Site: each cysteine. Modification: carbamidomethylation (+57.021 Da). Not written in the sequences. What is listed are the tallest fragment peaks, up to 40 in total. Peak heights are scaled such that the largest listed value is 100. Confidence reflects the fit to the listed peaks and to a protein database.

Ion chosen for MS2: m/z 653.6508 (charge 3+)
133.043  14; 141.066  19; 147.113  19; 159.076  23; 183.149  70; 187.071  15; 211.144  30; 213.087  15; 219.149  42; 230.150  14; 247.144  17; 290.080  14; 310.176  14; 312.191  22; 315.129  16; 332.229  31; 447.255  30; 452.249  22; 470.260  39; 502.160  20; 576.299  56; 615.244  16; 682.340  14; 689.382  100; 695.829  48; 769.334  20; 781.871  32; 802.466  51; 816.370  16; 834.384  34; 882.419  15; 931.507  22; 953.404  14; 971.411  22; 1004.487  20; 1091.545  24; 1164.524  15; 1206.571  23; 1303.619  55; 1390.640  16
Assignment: GEPLTASPDCEIIEDGKK
Posterior probability: 0.99
Formula: C82H135N21O32S; Error: +0.2 ppm; Cleavages seen: 13 of 17; Species: Mus musculus; Residues the ladder does not order: G1-E2, P3-L4, T5-A6, G16-K17
Fragment annotation:
133.043  14 = imm(C(cam)); 141.066  19 = ?; 147.113  19 = y1; 159.076  23 = a2; 183.149  70 = internal-PL-28; 187.071  15 = b2; 211.144  30 = internal-PL; 213.087  15 = internal-PD; 219.149  42 = ?; 230.150  14 = ?; 247.144  17 = ?; 290.080  14 = internal-CE; 310.176  14 = ?; 312.191  22 = internal-PLT; 315.129  16 = ?; 332.229  31 = y3; 447.255  30 = y4; 452.249  22 = ?; 470.260  39 = internal-PLTAS; 502.160  20 = internal-PDCE; 576.299  56 = y5; 615.244  16 = internal-PDCEI; 682.340  14 = ?; 689.382  100 = y6; 695.829  48 = y12(2+); 769.334  20 = ?; 781.871  32 = y14(2+); 802.466  51 = y7; 816.370  16 = ?; 834.384  34 = ?; 882.419  15 = ?; 931.507  22 = y8; 953.404  14 = ?; 971.411  22 = ?; 1004.487  20 = ?; 1091.545  24 = y9; 1164.524  15 = ?; 1206.571  23 = y10; 1303.619  55 = y11; 1390.640  16 = y12

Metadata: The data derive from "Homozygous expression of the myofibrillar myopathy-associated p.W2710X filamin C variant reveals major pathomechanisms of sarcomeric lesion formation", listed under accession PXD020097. Derived from Mus musculus. Digestion: trypsin. Spectra were acquired on Q Exactive.